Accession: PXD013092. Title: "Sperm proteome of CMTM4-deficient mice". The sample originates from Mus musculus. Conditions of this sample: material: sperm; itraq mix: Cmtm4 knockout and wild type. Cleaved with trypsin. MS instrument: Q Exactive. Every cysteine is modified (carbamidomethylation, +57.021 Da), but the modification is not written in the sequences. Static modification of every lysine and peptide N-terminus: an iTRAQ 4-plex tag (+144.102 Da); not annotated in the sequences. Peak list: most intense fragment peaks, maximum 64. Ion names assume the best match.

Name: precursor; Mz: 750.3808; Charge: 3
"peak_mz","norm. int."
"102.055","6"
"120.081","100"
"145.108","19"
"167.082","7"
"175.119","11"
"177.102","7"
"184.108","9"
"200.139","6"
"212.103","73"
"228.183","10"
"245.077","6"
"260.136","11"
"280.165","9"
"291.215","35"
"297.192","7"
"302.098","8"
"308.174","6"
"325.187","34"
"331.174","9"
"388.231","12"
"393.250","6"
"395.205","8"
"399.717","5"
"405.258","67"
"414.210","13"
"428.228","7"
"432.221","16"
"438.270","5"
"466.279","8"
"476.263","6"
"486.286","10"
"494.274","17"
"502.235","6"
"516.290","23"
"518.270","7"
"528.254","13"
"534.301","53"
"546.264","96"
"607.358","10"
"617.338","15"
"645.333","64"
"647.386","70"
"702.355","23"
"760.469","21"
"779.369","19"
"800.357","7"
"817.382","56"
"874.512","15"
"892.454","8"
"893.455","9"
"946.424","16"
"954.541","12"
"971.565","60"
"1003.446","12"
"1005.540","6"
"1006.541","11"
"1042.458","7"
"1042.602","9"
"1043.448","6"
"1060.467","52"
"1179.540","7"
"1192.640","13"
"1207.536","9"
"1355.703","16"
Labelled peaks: 291.215 -> y1 | 405.258 -> y2 | 534.301 -> y3 | 647.386 -> y4 | 760.469 -> y5 | 874.512 -> y6 | 971.565 -> y7 | 486.286 -> y7 2+ | 1042.602 -> y8 | 260.136 -> b1 | 331.174 -> b2 | 432.221 -> b3 | 546.264 -> b4 | 645.333 -> b5 | 702.355 -> b6 | 817.382 -> b7 | 946.424 -> b8 | 1003.446 -> b9 | 1060.467 -> b10 | 1207.536 -> b11 | 388.231 -> y2-NH3 | 516.290 -> y3-H2O | 954.541 -> y7-NH3 | 414.210 -> b3-H2O | 528.254 -> b4-H2O | 800.357 -> b7-NH3 | 1042.458 -> b10-H2O | 1043.448 -> b10-NH3 | 518.270 -> a4 | 617.338 -> a5 | 1179.540 -> a11 | 184.108 -> internal-PN-CO | 212.103 -> internal-PN | 245.077 -> internal-DE | 302.098 -> internal-GDE | 325.187 -> internal-PNI | 438.270 -> internal-PNIL | 102.055 -> immonium E | 120.081 -> immonium F | 145.108 -> whole tag
Best hit: DATNVGDEGGFAPNILENK
ID confidence: firm, 99%
Chemical formula: C91[13C]6H153N25[15N]2O34; Calculated monoisotopic mass: 2248.1215 Da; Mass error: -0.4 ppm; Matched intensity: 83%; Cleavages seen: 18 of 18; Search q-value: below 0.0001; Source protein: Alpha-enolase (Eno1, P17182); Protein positions: 203-221; Protein's organism: Mus musculus; Precursor neutral mass: 2248.121 Da; Residues the ladder does not order: none